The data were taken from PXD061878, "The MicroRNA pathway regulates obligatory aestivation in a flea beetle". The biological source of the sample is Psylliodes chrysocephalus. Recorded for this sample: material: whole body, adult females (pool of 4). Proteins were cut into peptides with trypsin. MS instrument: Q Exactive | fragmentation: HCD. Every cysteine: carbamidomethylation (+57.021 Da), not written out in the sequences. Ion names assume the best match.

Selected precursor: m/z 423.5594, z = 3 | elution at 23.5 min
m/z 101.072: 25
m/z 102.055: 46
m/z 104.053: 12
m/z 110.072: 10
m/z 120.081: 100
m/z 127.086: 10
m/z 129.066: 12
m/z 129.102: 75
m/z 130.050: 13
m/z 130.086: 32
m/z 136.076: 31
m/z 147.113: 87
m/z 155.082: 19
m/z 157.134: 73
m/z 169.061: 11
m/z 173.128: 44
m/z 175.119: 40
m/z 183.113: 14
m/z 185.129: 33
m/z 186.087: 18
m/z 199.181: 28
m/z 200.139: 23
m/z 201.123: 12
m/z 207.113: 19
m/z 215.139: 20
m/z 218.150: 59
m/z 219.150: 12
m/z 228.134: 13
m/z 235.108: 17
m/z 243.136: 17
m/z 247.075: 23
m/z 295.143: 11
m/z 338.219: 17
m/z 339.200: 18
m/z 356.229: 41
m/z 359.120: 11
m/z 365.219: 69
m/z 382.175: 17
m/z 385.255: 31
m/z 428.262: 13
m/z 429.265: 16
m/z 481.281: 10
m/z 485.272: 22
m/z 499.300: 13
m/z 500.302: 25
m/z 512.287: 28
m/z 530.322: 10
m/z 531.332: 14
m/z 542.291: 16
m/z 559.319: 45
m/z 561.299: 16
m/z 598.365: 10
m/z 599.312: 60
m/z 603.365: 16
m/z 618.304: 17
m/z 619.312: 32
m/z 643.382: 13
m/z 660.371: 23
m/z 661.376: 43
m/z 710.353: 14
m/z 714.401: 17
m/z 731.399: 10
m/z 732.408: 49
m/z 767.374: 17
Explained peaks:
- y1+ +K, 147.11
- y2+ +A, 218.15
- y3+ +F, 365.22
- y3++, 183.11
- y4+ +F, 512.29
- y5+ +S, 599.31
- b3+ +KNL, 356.23
- b4+ +E, 485.27
- b4++, 243.14
- b5+ +G, 542.29
- y1-H2O+, 129.10
- y1-NH3+, 130.09
- y2-H2O+, 200.14
- y2-NH3+, 201.12
- y6-NH3+, 710.35
- y7-NH3+, 767.37
- b3-H2O+, 338.22
- b3-NH3+, 339.20
- int SFF, 382.18
- imm Q, 101.07
- imm E, 102.06
- imm F, 120.08
Interpretation: KNLEGQSFFAK (prob. 0.99)
Explained intensity: 47%
Bond coverage: 8 of 10
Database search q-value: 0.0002
Protein match: PDZ and LIM domain protein Zasp (PSYICH_LOCUS8488, A0A9P0CZ39)
Organism: Psylliodes chrysocephalus
Precursor neutral mass: 1267.656 Da